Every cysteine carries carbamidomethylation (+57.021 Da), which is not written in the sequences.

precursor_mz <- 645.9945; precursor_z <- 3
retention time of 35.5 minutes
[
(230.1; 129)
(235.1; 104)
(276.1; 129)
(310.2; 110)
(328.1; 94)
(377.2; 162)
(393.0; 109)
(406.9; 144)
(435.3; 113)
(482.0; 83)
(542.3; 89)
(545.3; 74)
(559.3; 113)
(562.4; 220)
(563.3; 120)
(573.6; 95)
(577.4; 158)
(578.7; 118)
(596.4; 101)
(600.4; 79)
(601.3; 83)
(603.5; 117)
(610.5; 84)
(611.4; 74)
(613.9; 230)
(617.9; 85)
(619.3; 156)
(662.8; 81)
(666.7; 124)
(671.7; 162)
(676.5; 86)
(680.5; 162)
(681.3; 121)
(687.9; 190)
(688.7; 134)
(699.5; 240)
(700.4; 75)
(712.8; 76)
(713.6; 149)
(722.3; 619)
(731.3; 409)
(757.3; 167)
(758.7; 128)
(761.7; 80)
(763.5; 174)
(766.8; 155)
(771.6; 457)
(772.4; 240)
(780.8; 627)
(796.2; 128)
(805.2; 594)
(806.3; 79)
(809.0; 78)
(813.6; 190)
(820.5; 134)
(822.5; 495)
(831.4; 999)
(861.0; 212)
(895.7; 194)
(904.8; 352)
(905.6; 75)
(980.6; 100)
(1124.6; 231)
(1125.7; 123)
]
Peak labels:
276.1	y2 +KE
377.2	y3 +T
577.4	y5 +TV
676.5	y6 +V
763.5	y7 +S
820.5	y8 +G
980.6	y9 +C
1124.6	y11 +GS
619.3	y12²⁺ +L
687.9	y13²⁺ +H
805.2	y15²⁺ +PH
904.8	y17²⁺ +AQ
562.4	b5
699.5	b6 +H
406.9	b7²⁺ +L
435.3	b8²⁺ +G
680.5	b13²⁺
731.3	b14²⁺ +T
780.8	b15²⁺ +V
831.4	b16²⁺ +T
610.5	y12-H2O²⁺
545.3	b5-NH3
771.6	b15-H2O²⁺
700.4	b6 iso1
1125.7	y11 iso1
First choice: KAQPHHLGSCGSVTVTKE (confidence 99%)
Formula: C81H134N26O27S | Theoretical neutral mass: 1934.9632 Da | Explained intensity: 52% | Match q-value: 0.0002 | Protein match: Heat shock protein 60, mitochondrial (hsp60, Q09864) | Taxon: Schizosaccharomyces pombe | Precursor neutral mass: 1934.962 Da

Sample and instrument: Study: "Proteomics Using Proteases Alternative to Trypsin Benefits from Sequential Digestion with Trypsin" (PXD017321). Source species: Schizosaccharomyces pombe OY26. Sample conditions: strain: oy26; material: whole cell lysate; extract: in-gel digest with GluC. Enzymatic digestion was performed using Glu-C. Precursors were fragmented using CID; instrument: LTQ Orbitrap Elite. Fragment masses are of low resolution, good to about 0.5 m/z.